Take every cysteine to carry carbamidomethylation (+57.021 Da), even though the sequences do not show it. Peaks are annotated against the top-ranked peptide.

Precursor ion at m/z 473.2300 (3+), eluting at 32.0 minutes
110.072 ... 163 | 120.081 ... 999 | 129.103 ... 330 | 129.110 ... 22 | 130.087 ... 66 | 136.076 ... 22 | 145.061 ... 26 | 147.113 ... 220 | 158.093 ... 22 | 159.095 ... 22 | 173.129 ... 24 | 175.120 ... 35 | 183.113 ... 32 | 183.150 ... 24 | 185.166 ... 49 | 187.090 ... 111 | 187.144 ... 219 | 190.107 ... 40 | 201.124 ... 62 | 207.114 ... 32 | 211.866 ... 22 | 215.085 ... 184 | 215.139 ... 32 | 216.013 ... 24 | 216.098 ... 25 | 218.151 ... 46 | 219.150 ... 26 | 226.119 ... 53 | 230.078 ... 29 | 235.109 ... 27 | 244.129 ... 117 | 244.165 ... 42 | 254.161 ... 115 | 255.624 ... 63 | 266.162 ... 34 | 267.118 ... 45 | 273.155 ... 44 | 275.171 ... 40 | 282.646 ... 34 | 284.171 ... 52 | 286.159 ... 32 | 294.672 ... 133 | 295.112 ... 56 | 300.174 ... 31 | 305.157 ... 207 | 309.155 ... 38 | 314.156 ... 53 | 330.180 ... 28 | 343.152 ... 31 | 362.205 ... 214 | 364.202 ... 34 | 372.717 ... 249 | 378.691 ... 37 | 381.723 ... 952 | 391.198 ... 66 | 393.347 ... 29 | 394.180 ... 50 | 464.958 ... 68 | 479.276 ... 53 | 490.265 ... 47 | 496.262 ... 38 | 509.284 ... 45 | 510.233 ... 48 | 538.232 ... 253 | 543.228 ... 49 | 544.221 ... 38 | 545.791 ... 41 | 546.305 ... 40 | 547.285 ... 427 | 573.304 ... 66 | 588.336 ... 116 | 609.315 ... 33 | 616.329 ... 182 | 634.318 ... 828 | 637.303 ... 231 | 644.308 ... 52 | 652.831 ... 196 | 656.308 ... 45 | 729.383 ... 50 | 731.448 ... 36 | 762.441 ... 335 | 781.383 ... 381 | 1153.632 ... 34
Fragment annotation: 147.113 (y(1)), 218.151 (y(2)), 275.171 (y(3)), 362.205 (y(4)), 490.265 (y(5)), 547.285 (y(6)), 634.318 (y(7)), 781.383 (y(8)), 391.198 (y(8) 2+), 244.129 (b(2)), 538.232 (b(4)), 637.303 (b(5)), 129.103 (y(1)-H2O), 130.087 (y(1)-NH3), 201.124 (y(2)-NH3), 226.119 (b(2)-H2O), 573.304 (b(5)-CH4SO), 145.061 (int(SG)), 207.114 (int(FS-CO)), 216.098 (int(QS)), 235.109 (int(FS)), 267.118 (int(M(+15.99)F-CO)), 295.112 (int(M(+15.99)F)), 394.180 (int(M(+15.99)FV)), 120.081 (F immonium)
Candidates:
  DKM(+15.99)FVFSGQSGAK | 0.99
Modifications: oxidation on M3; Theoretical neutral mass: 1416.6708 Da; Error: -1.8 ppm; Bond coverage: 10 of 12; Protein match: Leucine-zipper-like transcriptional regulator 1 (LZTR1, Q8N653); Neutral mass: 1416.668 Da; Residues the ladder does not order: D1-K2, M3-F4

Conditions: Material from Homo sapiens was analysed. Proteins were subjected to digestion with trypsin. Dissociation method: HCD.